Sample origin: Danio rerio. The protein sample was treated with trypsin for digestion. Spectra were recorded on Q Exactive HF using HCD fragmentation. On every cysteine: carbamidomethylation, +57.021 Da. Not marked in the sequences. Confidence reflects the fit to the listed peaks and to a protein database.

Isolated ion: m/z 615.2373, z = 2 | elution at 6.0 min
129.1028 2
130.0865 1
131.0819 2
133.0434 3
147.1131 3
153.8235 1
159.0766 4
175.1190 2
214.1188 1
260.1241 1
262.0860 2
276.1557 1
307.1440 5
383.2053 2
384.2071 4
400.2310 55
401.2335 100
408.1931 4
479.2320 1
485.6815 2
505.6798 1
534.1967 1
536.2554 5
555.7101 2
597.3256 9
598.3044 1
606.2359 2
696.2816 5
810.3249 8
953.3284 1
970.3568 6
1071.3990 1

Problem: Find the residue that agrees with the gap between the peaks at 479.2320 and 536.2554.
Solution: Peak-to-peak difference 57.0234; matches glycine (G), residue mass 57.0215.

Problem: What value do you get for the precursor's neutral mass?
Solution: 1228.460 Da, calculated as (m/z − 1.00728) × 2.

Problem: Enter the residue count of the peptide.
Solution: 11 residues long.

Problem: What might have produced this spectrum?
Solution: TGTCNCGATCK
Est. probability: 99%

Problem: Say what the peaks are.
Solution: y1-H2O+ at 129.1028 | y1-NH3+ at 130.0865 | a2+ at 131.0819 | imm(C(cam)) at 133.0434 | y1+ at 147.1131 | b2+ at 159.0766 | b3+ at 260.1241 | y2+ at 307.1440 | y3+ at 408.1931 | y4+ at 479.2320 | y8++ at 485.6815 | b5+ at 534.1967 | y5+ at 536.2554 | y10-H2O++ at 555.7101 | precursor-H2O++ at 606.2359 | y6+ at 696.2816 | y7+ at 810.3249 | y8-NH3+ at 953.3284 | y8+ at 970.3568 | y9+ at 1071.3990

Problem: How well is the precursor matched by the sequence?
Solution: Compared with the calculated m/z (615.2390), the error amounts to -2.8 ppm.

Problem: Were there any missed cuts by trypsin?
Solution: None were missed.

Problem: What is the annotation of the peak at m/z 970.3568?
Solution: m/z 970.3568 represents y8+, namely the last 8 residues (CNCGATCK), charge 1+.